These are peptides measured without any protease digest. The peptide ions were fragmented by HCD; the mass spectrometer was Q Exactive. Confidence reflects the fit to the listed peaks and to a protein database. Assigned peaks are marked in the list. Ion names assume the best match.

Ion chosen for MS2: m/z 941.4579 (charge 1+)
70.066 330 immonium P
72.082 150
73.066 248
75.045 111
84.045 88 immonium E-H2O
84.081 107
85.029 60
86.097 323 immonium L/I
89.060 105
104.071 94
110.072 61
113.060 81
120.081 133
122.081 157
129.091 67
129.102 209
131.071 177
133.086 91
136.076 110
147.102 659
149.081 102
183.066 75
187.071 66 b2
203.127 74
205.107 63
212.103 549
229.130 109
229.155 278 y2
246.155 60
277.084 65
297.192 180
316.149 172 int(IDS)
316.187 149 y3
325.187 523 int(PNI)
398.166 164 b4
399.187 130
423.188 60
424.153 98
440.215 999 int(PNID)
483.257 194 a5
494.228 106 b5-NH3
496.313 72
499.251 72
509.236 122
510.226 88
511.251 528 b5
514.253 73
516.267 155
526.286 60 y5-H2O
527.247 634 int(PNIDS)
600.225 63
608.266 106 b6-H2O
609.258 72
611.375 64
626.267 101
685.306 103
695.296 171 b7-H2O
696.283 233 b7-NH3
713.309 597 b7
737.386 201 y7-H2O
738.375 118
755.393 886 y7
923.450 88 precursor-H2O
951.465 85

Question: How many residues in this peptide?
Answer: Residues: 9.

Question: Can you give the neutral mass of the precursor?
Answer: It comes to 940.451 Da, via (m/z − 1.00728) × 1.

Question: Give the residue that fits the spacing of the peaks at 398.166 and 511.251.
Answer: The spacing comes out at 113.085. That corresponds to leucine or isoleucine (L/I), residue mass 113.084.

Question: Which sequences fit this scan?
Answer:
  GEPNIDSPL, probability 0.99

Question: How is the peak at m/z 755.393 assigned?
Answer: The ion y7 gives the peak at m/z 755.393; it corresponds to the last 7 residues (PNIDSPL), charge 1+.